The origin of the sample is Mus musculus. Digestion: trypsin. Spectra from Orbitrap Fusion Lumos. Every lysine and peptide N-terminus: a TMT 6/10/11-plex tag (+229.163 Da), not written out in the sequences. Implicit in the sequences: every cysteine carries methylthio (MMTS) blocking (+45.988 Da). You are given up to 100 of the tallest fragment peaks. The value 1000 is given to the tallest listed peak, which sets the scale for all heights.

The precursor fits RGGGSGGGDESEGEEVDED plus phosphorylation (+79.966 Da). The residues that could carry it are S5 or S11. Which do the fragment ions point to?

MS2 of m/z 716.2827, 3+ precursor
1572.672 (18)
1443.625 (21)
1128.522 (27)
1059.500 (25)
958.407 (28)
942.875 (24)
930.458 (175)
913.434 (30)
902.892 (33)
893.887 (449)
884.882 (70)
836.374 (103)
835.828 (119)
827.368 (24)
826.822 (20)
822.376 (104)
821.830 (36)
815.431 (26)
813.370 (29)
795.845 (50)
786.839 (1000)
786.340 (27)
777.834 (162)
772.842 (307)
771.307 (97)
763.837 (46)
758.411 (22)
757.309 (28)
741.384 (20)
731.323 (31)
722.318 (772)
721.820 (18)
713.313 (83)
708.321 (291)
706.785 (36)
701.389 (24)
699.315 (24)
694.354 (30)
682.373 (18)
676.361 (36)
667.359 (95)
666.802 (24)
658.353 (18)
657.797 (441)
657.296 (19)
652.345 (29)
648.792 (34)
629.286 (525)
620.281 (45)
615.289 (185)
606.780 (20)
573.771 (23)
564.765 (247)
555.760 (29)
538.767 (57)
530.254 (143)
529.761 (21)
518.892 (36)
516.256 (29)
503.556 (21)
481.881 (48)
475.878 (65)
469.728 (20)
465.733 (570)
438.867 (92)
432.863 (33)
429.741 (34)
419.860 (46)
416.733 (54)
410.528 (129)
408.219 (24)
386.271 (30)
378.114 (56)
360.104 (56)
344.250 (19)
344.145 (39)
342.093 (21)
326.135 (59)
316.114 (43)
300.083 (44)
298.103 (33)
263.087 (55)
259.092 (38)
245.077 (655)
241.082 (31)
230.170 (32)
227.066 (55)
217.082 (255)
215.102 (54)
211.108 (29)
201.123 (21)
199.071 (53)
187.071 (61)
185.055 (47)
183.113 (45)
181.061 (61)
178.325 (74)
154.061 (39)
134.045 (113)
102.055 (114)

The modification must be on S11, not on S5, to fit b9++ at 465.733, b10++ at 530.254 and b9 at 930.458. The site turns out to be S11: RGGGSGGGDES[+79.9663]EGEEVDED.

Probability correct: 0.99
Peak labels: 102.055 -> Imm-E; 134.045 -> y1; 187.071 -> internal-EG; 215.102 -> internal-VD; 230.170 -> tag ion; 241.082 -> internal-EE-H2O; 245.077 -> y2-H2O; 259.092 -> internal-EE; 263.087 -> y2; 298.103 -> internal-EGE-H2O; 316.114 -> internal-EGE; 326.135 -> internal-EVD-H2O; 344.145 -> internal-EVD; 360.104 -> y3-H2O; 378.114 -> y3; 386.271 -> b1; 408.219 -> b8++; 465.733 -> b9++; 530.254 -> b10++; 564.765 -> b11-H3PO4++; 629.286 -> b12-H3PO4++; 657.797 -> b13-H3PO4++; 701.389 -> b6; 706.785 -> b13++; 722.318 -> b14-H3PO4++; 741.384 -> b7-NH3; 758.411 -> b7; 771.307 -> b14++; 786.839 -> b15-H3PO4++; 815.431 -> b8; 826.822 -> b15-H2O++; 835.828 -> b15++; 836.374 -> b16-H3PO4++; 893.887 -> b17-H3PO4++; 913.434 -> b9-NH3; 930.458 -> b9; 942.875 -> b17++; 958.407 -> b18-H3PO4++; 1059.500 -> b10; 1128.522 -> b11-H3PO4; 1443.625 -> b14-H3PO4; 1572.672 -> b15-H3PO4